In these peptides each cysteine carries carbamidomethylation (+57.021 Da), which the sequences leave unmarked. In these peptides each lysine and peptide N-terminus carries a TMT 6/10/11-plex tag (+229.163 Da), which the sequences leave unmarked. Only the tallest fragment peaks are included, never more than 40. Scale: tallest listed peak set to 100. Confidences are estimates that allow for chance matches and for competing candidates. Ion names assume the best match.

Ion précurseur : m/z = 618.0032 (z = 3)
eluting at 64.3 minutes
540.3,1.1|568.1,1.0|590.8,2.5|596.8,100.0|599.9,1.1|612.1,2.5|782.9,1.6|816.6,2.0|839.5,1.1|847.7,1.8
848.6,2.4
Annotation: {"612.1": "p-H2O+++"}
Peptide candidates: {"SKM[Oxidation]EEQTQQIR": "fairly confident, 90%"}
Theoretical neutral mass: 1850.9926 Da
Error: -2.6 ppm
Share of listed intensity explained: 2%
Bonds covered: 0 of 10
Measured neutral mass: 1850.988 Da

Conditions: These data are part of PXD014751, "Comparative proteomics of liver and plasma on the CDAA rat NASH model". The sample originates from Rattus norvegicus. Experimental condition: strain: Han Wistar (RjHan:WI); time: 12 weeks on diet; diet: CDAA and CSAA animals mixed in one TMT plex. Enzymatic digestion was performed using trypsin. The measurements used Orbitrap Fusion Lumos as the mass spectrometer and CID for fragmentation. Fragment tolerance: 0.5 m/z.